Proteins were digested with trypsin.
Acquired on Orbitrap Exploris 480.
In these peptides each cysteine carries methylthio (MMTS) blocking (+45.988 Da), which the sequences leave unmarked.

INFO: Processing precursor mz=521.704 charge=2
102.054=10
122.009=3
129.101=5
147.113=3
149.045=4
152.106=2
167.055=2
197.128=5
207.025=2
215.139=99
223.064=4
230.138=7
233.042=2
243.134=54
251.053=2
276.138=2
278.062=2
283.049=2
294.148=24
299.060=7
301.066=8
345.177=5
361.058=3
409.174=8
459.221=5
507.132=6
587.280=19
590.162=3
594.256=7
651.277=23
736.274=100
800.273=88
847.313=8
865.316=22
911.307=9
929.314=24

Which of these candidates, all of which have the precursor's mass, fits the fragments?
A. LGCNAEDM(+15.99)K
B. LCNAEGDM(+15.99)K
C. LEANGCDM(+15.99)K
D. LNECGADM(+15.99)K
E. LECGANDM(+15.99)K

E fits best.

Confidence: 99%
Matched peaks: immonium E = 102.054; y1-H2O = 129.101; y1 = 147.113; internal CG = 207.025; a2 = 215.139; b2 = 243.134; y2-H2O = 276.138; internal CGA = 278.062; y2 = 294.148; y3-CH4SO = 345.177; y3 = 409.174; y4-CH4SO = 459.221; y6-CH4SO = 587.280; y5 = 594.256; y6 = 651.277; y7-CH4SO = 736.274; y7 = 800.273; y8-CH4SO = 865.316; y8-H2O = 911.307; y8 = 929.314